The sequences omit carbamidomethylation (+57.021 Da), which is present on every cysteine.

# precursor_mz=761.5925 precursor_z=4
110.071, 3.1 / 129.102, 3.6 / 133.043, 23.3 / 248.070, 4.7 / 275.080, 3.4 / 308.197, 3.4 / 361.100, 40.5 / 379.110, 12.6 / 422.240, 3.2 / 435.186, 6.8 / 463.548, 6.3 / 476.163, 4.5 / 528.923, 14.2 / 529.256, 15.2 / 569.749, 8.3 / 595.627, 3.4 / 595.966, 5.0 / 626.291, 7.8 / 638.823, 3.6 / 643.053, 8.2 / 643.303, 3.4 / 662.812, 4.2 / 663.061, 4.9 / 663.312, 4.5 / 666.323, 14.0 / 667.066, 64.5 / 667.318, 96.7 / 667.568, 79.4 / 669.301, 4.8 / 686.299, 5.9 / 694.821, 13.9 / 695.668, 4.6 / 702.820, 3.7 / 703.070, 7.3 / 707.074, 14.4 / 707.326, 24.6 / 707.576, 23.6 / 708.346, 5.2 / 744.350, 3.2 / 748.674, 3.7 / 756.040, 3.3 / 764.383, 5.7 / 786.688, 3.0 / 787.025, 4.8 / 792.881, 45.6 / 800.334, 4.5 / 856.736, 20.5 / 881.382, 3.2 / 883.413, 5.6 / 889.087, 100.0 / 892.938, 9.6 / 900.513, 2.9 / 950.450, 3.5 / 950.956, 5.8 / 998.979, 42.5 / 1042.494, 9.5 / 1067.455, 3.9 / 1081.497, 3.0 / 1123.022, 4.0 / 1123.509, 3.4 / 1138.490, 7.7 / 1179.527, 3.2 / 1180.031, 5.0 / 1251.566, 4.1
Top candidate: MSCPPLNCSPDSLPVHIAGQCCKVCR (99%)
PTMs: only the fixed ones; Formula: C123H203N39O39S6; Precursor mass error: -0.5 ppm; Matched intensity: 89%; Backbone bonds with an ion: 16 of 25; Precursor neutral mass: 3042.341 Da; Order not fixed by the main ion series: M1-S2, P5-L6, S12-L13, G19-Q20, C21-R26
Peaks accounted for: 1067.455: y8; 1138.490: y9; 569.749: y9++; 1251.566: y10; 626.291: y10++; 694.821: y11++; 463.548: y11+++; 744.350: y12++; 792.881: y13++; 528.923: y13+++; 892.938: y15++; 595.627: y15+++; 950.450: y16++; 998.979: y17++; 666.323: y17+++; 1042.494: y18++; 748.674: y19+++; 1179.527: y20++; 786.688: y20+++; 856.736: y22+++; 889.087: y23+++; 667.066: y23++++; 707.074: y24++++; 379.110: b3; 476.163: b4; 686.299: b6; 1081.497: b20++; 361.100: b3-H2O; 248.070: int SC; 275.080: int NC; 308.197: int PPL; 422.240: int PPLN; 669.301: int PPLNCS; 110.071: imm. H; 133.043: imm. C(cam); 529.256: y13+++ 13C; 595.966: y15+++ 13C; 667.318: y23++++ 13C; 667.568: y23++++ 13C2; 707.326: y24++++ 13C; 707.576: y24++++ 13C2; 787.025: y20+++ 13C; 950.956: y16++ 13C; 1180.031: y20++ 13C

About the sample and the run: Sample conditions: run type: standard. How were the ions fragmented? By HCD. Material: synthetic peptides.